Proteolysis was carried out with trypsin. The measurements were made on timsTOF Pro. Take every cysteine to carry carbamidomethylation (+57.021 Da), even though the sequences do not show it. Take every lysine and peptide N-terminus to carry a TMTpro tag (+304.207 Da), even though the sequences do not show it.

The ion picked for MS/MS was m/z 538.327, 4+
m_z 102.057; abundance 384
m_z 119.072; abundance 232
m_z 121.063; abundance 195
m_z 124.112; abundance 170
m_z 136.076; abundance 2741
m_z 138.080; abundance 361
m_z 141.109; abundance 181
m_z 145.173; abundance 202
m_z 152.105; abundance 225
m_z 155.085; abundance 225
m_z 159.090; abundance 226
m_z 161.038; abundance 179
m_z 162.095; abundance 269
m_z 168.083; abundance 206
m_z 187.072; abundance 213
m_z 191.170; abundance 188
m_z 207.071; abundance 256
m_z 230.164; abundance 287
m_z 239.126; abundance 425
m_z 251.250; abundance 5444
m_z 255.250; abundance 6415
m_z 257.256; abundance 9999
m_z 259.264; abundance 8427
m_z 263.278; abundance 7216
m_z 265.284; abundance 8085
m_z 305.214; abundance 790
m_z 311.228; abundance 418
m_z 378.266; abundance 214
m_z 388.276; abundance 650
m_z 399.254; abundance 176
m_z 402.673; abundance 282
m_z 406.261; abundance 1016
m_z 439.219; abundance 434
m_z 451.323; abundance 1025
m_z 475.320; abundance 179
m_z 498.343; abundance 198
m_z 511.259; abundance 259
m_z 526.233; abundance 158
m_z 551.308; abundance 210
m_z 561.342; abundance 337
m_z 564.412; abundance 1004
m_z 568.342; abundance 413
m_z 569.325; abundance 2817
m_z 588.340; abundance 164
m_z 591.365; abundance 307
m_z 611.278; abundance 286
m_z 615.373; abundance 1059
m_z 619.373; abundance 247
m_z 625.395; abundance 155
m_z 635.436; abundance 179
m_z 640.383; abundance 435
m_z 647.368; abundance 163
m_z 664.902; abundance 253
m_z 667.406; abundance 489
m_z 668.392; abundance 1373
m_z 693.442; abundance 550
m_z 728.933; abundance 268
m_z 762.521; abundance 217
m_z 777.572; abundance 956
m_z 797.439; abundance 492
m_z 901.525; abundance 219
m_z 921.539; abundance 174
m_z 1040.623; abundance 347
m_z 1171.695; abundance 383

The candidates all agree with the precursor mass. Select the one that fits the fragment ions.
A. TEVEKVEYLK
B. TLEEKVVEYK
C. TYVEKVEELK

C, peptide TYVEKVEELK.

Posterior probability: 0.99
Fragment assignments: 569.325 = b2; 136.076 = Imm-Y; 668.392 = b3; 615.373 = b5(2+); 451.323 = y1; 406.261 = b1; 564.412 = y2; 305.214 = cleaved tag; 693.442 = y3; 797.439 = b4; 664.902 = b6(2+); 378.266 = a1; 551.308 = b2-H2O